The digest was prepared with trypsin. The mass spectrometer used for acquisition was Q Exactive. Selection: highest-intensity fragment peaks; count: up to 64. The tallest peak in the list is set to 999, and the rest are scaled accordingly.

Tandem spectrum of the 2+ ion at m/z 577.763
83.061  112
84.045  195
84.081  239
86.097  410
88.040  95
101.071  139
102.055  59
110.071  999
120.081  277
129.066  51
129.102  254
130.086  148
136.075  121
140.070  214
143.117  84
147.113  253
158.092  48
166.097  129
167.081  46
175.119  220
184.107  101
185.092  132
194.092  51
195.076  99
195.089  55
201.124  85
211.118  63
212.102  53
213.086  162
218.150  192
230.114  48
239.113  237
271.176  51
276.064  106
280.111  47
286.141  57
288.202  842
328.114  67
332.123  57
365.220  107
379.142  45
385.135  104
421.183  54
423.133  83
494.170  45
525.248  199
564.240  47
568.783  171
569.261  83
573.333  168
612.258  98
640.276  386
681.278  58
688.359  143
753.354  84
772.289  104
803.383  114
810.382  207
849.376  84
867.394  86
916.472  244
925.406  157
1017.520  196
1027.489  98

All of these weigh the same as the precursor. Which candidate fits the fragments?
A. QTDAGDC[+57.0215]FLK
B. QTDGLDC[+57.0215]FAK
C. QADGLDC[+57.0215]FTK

The answer is QTDGLDC[+57.0215]FAK, option B. Matching b and y ions: 4 for A, 9 for B and 1 for C.

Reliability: very high
Peaks accounted for:
86.097  immonium L/I
640.276  y(5)
120.081  immonium F
129.102  y(1)-H2O
147.113  y(1)
84.081  immonium K-NH3
810.382  y(7)
525.248  y(4)
84.045  immonium Q-NH3
218.150  y(2)
213.086  b(2)-NH3
925.406  y(8)
130.086  y(1)-NH3
101.071  a(1)
365.220  y(3)
385.135  b(4)-NH3
772.289  b(7)-H2O
612.258  b(6)-H2O
88.040  immonium D
201.124  y(2)-NH3
753.354  y(6)
423.133  int DC[+57.0215]F
328.114  b(3)-NH3
286.141  int DGL
212.102  b(2)-H2O
230.114  b(2)
379.142  int C[+57.0215]FA
494.170  int DC[+57.0215]FA